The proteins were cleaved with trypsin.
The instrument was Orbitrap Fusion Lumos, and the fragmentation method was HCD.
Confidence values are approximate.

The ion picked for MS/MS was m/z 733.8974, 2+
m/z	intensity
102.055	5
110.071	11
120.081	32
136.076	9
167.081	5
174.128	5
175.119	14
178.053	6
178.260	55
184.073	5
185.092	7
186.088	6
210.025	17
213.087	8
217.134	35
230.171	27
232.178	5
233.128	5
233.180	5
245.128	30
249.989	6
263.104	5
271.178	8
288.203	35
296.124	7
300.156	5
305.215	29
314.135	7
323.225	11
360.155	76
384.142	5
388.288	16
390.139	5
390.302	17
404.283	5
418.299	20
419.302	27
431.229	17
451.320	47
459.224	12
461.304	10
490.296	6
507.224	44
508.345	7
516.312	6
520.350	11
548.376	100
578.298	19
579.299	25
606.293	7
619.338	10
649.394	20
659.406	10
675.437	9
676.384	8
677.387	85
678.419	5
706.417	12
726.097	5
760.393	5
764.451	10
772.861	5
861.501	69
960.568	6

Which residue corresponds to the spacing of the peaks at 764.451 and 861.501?
For a gap of 97.050, the match is proline (P), with residue mass 97.053.

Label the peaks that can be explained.
y_1 = 451.320, y_2 = 548.376, y_4 = 764.451, y_5 = 861.501, y_6 = 960.568, b_2 = 245.128, b_4 = 507.224, b_5 = 606.293, y_3-H2O = 659.406, a_2 = 217.134, a_5 = 578.298, internal PSE-H2O = 296.124, internal PSE = 314.135, internal PFD = 360.155, internal PFDV = 459.224, E immonium = 102.055, F immonium = 120.081, tag ion = 305.215

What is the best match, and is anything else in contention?
FPFDVPSEPK[TMTpro] [0.98]

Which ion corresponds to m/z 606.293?
That's b_5 at m/z 606.293, in other words the first 5 residues (FPFDV), charge 1+.

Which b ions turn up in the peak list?
b2, b4 and b5.